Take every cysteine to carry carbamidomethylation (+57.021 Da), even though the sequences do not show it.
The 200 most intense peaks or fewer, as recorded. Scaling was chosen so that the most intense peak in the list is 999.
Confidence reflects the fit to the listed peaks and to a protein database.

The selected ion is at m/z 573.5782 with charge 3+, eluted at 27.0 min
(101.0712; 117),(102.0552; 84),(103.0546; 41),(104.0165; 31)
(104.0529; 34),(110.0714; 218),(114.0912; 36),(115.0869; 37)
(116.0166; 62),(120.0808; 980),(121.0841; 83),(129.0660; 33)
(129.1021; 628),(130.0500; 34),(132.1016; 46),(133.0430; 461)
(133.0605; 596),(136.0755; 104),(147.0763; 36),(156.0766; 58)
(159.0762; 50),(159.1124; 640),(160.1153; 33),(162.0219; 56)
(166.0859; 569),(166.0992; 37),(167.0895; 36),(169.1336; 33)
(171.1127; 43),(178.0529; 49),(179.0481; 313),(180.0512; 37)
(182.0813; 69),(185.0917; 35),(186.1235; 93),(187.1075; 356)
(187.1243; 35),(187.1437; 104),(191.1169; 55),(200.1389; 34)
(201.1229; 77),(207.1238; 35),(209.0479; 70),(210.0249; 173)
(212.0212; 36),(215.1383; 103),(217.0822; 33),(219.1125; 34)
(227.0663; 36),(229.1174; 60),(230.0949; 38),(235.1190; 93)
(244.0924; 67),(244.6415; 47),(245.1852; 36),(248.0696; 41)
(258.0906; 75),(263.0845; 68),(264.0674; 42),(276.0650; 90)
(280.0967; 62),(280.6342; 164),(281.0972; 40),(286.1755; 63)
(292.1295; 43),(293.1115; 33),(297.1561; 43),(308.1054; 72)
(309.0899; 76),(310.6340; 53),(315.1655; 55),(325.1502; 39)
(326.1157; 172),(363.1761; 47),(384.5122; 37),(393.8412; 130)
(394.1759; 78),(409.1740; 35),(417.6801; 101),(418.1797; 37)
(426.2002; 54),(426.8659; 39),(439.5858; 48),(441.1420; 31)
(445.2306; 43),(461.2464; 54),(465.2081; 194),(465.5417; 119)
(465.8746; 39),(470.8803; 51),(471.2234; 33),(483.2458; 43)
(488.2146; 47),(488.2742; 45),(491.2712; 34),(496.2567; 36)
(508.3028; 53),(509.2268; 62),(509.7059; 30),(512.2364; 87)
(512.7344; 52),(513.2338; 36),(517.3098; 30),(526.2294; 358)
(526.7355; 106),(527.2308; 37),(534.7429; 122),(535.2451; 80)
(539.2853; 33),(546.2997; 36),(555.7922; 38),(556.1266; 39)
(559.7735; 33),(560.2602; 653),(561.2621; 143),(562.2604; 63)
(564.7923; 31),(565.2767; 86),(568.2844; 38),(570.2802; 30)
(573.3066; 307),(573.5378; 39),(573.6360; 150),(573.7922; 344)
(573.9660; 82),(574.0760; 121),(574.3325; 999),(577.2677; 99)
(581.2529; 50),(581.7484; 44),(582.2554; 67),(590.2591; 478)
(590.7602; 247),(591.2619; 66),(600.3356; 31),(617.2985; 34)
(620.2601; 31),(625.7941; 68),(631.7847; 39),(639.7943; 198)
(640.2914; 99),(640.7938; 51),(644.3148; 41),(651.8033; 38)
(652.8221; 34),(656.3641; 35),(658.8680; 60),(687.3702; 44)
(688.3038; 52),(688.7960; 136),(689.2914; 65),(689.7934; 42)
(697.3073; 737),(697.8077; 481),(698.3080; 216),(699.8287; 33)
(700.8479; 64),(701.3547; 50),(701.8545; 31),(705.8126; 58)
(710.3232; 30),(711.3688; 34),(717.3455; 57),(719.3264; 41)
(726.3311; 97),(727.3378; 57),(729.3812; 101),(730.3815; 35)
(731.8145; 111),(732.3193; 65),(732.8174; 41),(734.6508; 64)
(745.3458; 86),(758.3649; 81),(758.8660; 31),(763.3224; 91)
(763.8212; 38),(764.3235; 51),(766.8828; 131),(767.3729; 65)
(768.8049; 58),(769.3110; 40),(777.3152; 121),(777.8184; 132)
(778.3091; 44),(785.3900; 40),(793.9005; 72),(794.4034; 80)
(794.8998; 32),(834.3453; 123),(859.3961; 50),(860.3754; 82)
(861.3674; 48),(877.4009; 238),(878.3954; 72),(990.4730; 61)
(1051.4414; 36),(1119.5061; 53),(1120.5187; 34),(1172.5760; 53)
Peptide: CKRDPCPHQVDCF (prob. 99%)
Modifications: only the fixed ones
Elemental formula: C70H107N23O22S3
Theoretical neutral mass: 1717.7123 Da
Precursor error: +0.3 ppm
Protein's organism: Homo sapiens
Precursor neutral mass: 1717.713 Da
Specificity: one end was not made by the enzyme
Assigned peaks:
mz,ion
120.0808,F immonium
697.3073,b11(2+)
560.2602,b4
166.0859,y1
697.8077,b11(2+) iso1
590.2591,b9(2+)
133.0430,a1
526.2294,b8(2+)
590.7602,b9(2+) iso1
110.0714,H immonium
698.3080,b11(2+) iso2
639.7943,b10(2+)
326.1157,y2
280.6342,b4(2+)
561.2621,b4 iso1
688.7960,b11-NH3(2+)
777.8184,b12(2+) iso1
777.3152,b12(2+)
101.0712,Q immonium
526.7355,b8(2+) iso1
577.2677,int PHQVD
640.2914,b10(2+) iso1
121.0841,F immonium iso1
308.1054,y2-H2O
591.2619,b9(2+) iso2
689.2914,b11-NH3(2+) iso1
562.2604,b4 iso2
768.8049,b12-NH3(2+)
688.3038,b11-H2O(2+)
640.7938,b10(2+) iso2
581.2529,b9-H2O(2+)
363.1761,int PHQ
445.2306,b3
689.7934,b11-NH3(2+) iso2
719.3264,int PCPHQV
769.3110,b12-NH3(2+) iso1
167.0895,y1 iso1
409.1740,b6(2+)
620.2601,int PCPHQ
441.1420,y3

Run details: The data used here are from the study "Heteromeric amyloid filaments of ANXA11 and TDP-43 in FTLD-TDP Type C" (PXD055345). Sample: Homo sapiens. Experimental condition: material: prefrontal cortex, sarkosyl-insoluble filament extract; clinical group: FTLD-TDP type C; extract: sarkosyl-insoluble, chymotrypsin digest; fraction: 1. Enzyme: chymotrypsin. The fragmentation method was HCD, and the measurements were made on Q Exactive Plus.